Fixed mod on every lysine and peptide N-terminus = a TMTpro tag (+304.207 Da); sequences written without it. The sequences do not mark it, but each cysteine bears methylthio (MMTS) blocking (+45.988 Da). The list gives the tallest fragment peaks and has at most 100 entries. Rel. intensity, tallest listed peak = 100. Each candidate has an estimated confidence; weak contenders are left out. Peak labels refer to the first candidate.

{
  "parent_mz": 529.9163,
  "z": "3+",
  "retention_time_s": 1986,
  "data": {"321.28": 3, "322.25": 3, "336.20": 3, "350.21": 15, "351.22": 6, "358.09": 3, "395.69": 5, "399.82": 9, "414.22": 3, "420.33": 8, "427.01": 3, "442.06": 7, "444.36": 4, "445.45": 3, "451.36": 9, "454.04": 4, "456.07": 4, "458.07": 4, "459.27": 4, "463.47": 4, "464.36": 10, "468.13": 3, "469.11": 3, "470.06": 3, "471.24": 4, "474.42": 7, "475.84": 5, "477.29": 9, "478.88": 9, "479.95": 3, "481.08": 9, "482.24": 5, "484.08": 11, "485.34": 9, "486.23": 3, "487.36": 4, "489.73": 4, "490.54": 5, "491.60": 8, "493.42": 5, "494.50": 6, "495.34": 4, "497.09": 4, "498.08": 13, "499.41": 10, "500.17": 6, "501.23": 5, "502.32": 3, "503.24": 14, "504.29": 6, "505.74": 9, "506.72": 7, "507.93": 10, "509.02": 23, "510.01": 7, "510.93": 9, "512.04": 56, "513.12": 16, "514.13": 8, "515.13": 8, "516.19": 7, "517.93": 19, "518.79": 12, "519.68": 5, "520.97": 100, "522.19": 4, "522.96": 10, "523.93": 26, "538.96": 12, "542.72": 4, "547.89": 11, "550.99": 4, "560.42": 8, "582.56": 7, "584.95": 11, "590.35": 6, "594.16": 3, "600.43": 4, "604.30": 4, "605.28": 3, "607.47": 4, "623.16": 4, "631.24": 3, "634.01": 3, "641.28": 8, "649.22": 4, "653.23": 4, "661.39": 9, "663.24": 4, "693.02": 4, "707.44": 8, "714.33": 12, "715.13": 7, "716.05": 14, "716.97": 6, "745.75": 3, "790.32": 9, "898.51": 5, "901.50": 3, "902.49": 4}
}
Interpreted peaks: 641.28 = y5; 790.32 = y6 +C; 464.36 = y7++ +H; 584.95 = y10++ +AVA; 420.33 = b1 +D; 590.35 = b3 +AV; 661.39 = b4 +A; 399.82 = b5++ +H; 523.93 = precursor-H2O+++
Likeliest peptide: DAVAHCHEAER, confident
Mods: only the fixed ones; Monoisotopic mass: 1586.7254 Da; Bond coverage: 5 of 10; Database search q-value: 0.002; Order taken from the database: A2-V3, H7-R11

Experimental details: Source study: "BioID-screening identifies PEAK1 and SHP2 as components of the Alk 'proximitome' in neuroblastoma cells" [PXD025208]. Material from Homo sapiens was analysed. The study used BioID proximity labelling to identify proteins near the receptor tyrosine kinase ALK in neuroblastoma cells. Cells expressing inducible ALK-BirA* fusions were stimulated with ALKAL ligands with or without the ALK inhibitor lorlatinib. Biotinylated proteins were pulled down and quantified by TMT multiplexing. The proteins underwent trypsin digestion. Recorded with CID fragmentation (instrument: Orbitrap Fusion Lumos). MS2 resolution: low (0.5 m/z tolerance).